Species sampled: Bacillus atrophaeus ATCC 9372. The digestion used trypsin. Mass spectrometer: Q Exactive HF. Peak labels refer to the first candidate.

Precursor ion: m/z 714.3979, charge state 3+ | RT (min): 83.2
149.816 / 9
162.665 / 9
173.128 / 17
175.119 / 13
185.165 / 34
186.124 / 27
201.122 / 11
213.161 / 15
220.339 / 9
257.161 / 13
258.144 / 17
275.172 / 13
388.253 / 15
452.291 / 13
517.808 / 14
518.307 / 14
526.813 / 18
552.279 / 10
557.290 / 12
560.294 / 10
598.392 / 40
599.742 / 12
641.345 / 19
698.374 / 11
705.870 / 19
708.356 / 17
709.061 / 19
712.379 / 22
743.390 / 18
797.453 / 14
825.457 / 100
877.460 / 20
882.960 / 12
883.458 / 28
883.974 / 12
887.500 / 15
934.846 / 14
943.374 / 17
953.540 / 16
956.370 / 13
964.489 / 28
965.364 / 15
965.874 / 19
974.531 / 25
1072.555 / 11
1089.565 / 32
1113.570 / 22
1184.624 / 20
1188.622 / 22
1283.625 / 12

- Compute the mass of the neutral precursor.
  2140.172 Da. Working: subtract the proton mass 1.00728 from the m/z, then multiply by 3.

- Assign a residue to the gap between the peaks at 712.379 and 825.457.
  With a residue mass of 113.084, leucine or isoleucine (L/I) matches the gap of 113.078.

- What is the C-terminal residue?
  Lysine [K].

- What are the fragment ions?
  275.17 y(2), 388.25 y(3), 598.39 y(5), 887.50 y(8), 974.53 y(9), 1089.57 y(10), 1188.62 y(11), 641.35 b(5), 712.38 b(6), 825.46 b(7), 953.54 b(8), 526.81 b(9)^2, 877.46 b(16)^2, 257.16 y(2)-H2O, 258.14 y(2)-NH3, 1072.56 y(10)-NH3, 517.81 b(9)-H2O^2, 518.31 b(9)-NH3^2

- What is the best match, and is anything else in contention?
  - NIRQEALKVDSSMAPLLQK | 99%

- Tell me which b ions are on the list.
  b5, b6, b7, b8, b9 and b16.

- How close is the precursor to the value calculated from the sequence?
  The computed m/z is 714.3964; the error is therefore +2.1 ppm.

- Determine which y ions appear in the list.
  y2, y3, y5, y8, y9, y10 and y11.